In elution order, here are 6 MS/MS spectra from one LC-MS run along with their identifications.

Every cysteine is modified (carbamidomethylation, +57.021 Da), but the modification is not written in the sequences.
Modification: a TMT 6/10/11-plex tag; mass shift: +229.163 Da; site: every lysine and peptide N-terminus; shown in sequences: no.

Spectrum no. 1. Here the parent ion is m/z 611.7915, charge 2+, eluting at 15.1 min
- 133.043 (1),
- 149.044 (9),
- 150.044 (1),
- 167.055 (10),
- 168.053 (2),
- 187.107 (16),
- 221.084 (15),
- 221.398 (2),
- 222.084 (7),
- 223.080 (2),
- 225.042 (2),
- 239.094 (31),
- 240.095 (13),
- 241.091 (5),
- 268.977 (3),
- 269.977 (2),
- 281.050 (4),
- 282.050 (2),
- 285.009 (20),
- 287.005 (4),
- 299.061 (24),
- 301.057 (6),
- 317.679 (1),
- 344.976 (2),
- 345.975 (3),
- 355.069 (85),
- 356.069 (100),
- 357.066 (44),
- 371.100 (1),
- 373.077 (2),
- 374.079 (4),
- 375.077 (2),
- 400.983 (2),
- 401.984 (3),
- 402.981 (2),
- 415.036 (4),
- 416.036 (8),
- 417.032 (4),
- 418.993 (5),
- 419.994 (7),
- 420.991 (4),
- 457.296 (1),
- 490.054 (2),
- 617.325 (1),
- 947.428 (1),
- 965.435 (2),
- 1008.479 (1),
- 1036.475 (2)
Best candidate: VQCCSTAPA, probability 0.90
Calculated mass: 1221.5685 Da; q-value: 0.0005
Annotated peaks: 133.04 (imm(C(cam))), 187.11 (y2), 457.30 (b2), 617.33 (b3), 947.43 (b6-H2O), 965.44 (b6), 1008.48 (a7), 1036.48 (b7)

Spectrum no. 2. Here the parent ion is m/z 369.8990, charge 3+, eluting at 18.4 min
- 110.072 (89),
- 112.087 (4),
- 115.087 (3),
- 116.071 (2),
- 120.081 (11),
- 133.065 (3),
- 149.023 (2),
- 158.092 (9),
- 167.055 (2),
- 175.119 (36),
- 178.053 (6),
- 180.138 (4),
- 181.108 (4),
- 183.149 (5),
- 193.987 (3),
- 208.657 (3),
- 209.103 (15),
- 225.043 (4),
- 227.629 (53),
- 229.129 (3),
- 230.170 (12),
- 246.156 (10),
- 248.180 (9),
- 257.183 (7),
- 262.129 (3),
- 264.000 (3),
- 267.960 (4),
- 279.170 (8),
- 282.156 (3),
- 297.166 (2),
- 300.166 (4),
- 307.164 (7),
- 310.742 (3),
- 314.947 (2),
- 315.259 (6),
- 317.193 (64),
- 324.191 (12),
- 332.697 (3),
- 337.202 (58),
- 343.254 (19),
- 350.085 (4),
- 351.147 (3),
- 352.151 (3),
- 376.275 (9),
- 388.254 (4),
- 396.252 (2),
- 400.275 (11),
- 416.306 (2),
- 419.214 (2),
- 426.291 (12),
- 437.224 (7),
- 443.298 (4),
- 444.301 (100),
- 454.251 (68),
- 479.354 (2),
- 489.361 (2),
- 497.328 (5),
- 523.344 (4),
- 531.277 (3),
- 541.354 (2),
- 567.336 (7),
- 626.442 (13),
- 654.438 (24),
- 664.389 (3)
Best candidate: LTPIHAAR, probability 0.99
Calculated mass: 1106.6763 Da; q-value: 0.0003
Annotated peaks: 110.07 (imm(H)), 112.09 (imm(R-NH3)), 158.09 (y1-NH3), 175.12 (y1), 181.11 (internal HA-CO), 209.10 (internal HA), 227.63 (y4^2), 229.13 (y2-NH3), 230.17 (cleaved tag), 246.16 (y2), 300.17 (y3-NH3), 315.26 (a1), 317.19 (y3), 332.70 (y6^2), 343.25 (b1), 396.25 (b5^2), 416.31 (a2), 426.29 (b2-H2O), 437.22 (y4-NH3), 444.30 (b2), 454.25 (y4), 523.34 (b3-H2O), 541.35 (b3), 567.34 (y5), 626.44 (a4), 654.44 (b4), 664.39 (y6)

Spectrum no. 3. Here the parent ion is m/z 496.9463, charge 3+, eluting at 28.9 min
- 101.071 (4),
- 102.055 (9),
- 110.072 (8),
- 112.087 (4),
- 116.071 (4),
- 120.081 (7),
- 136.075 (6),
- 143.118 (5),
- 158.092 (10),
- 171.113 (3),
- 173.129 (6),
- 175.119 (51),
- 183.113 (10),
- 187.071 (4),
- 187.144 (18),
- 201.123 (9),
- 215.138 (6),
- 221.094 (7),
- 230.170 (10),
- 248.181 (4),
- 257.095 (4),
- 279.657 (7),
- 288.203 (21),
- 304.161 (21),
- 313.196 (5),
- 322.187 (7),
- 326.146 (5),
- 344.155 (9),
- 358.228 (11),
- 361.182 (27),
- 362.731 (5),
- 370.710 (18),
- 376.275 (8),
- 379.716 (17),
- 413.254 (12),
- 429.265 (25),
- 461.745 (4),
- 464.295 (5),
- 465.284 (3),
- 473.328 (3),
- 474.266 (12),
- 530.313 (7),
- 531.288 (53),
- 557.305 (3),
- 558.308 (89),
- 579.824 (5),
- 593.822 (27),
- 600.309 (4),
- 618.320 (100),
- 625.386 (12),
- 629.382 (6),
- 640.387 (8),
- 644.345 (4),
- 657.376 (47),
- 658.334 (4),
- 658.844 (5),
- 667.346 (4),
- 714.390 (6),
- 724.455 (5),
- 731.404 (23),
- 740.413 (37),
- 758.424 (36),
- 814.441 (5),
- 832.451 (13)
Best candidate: QAEVTLSGIGER, probability 0.99
Calculated mass: 1487.8147 Da; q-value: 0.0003
Annotated peaks: 101.07 (imm(Q)), 102.06 (imm(E)), 112.09 (imm(R-NH3)), 143.12 (internal GI-CO), 158.09 (y1-NH3), 171.11 (internal GI), 173.13 (internal VT-CO), 175.12 (y1), 183.11 (internal VT-H2O), 187.07 (internal GE), 187.14 (internal TL-CO), 201.12 (internal VT), 215.14 (internal TL), 230.17 (cleaved tag), 304.16 (y2), 344.16 (y3-NH3), 358.23 (b1), 361.18 (y3), 429.27 (b2), 474.27 (y4), 530.31 (a3), 531.29 (y5), 558.31 (b3), 600.31 (y6-H2O), 618.32 (y6), 629.38 (a4), 657.38 (b4), 731.40 (y7), 740.41 (b5-H2O), 758.42 (b5), 814.44 (y8-H2O), 832.45 (y8)

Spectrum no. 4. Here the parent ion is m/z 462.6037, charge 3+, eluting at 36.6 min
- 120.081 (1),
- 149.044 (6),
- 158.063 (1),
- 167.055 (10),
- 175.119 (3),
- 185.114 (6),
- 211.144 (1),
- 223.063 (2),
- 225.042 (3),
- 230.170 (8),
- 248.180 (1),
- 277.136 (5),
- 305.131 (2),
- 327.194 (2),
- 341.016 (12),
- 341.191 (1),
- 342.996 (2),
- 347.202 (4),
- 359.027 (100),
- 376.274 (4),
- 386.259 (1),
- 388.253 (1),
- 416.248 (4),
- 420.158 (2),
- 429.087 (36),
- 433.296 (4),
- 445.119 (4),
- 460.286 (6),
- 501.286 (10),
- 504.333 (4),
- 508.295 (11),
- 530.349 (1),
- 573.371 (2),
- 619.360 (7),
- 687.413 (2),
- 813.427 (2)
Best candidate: GVDPTNILTAR, probability 0.90
Calculated mass: 1384.7877 Da; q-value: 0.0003
Annotated peaks: 175.12 (y1), 230.17 (cleaved tag), 347.20 (y3), 386.26 (b2), 460.29 (y4), 501.29 (b3), 573.37 (y5), 687.41 (y6), 813.43 (b6)

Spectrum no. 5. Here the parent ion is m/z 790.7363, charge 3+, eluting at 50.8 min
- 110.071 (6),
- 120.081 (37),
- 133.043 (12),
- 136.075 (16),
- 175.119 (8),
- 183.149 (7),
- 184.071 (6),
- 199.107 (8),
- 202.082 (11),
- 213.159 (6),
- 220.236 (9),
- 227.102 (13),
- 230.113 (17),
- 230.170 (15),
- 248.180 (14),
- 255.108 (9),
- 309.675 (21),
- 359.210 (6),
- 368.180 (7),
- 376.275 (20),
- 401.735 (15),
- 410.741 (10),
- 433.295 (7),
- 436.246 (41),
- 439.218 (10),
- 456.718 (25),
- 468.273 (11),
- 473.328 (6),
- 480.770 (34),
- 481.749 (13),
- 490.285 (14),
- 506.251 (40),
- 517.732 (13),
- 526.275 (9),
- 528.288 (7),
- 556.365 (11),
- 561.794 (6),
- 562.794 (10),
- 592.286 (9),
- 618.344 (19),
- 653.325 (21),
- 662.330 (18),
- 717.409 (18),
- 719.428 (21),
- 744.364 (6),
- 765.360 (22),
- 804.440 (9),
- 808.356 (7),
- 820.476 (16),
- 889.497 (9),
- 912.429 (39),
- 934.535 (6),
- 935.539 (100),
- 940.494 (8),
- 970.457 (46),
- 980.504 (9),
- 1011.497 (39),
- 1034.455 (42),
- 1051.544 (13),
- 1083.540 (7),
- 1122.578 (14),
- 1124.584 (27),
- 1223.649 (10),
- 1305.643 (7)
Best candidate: YGGEEFVLVLPETDAAGAM(+15.99)R, probability 0.90
Calculated mass: 2369.1776 Da; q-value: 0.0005
Annotated peaks: 120.08 (imm(F)), 136.08 (imm(Y)), 175.12 (y1), 230.17 (cleaved tag), 517.73 (y10^2), 528.29 (y6-CH4SO), 592.29 (y6), 744.36 (y8-CH4SO), 765.36 (b5), 808.36 (y8), 912.43 (b6), 970.46 (y10-CH4SO), 1011.50 (b7), 1034.46 (y10), 1083.54 (y11-CH4SO), 1124.58 (b8), 1223.65 (b9)

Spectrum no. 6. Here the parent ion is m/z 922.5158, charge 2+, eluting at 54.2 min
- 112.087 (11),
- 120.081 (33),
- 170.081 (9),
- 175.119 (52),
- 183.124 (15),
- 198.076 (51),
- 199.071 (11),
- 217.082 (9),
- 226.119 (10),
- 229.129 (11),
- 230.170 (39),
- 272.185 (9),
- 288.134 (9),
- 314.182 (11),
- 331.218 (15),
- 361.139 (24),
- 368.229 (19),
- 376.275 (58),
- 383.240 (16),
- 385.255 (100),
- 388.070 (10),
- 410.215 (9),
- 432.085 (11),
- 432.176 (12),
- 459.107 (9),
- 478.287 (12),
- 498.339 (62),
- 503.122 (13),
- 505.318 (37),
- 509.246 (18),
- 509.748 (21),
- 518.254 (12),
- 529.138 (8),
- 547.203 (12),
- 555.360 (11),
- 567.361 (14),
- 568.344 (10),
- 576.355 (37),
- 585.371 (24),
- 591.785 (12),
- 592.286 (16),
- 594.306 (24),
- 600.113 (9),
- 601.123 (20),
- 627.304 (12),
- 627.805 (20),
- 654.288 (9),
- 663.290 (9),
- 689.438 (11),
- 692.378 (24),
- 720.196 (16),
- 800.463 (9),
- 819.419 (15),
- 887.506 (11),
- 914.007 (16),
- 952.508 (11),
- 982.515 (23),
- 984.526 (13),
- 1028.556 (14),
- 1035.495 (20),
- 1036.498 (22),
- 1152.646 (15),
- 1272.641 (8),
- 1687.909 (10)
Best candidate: TFVDSFLNSVEK, probability 0.90
Calculated mass: 1843.0133 Da; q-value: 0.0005
Annotated peaks: 120.08 (imm(F)), 230.17 (cleaved tag), 331.22 (b1), 376.28 (y1), 478.29 (b2), 505.32 (y2), 692.38 (b4), 914.01 (precursor-NH3^2), 1152.65 (y8)
Likely also present: GYGSPQSEFASEVLMDM(+15.99)LAEK (3+), giving 576.36 (y3), 594.31 (b4), 689.44 (y4), 819.42 (b6), 1035.50 (b8)

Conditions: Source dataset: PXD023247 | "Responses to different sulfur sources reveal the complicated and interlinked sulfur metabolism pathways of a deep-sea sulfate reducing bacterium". organism=Oceanidesulfovibrio marinus. Sample details: run type: fraction series; strain: CS1; material: cells. The proteins had been digested by trypsin. The instrument was Q Exactive Plus, and the fragmentation method was HCD.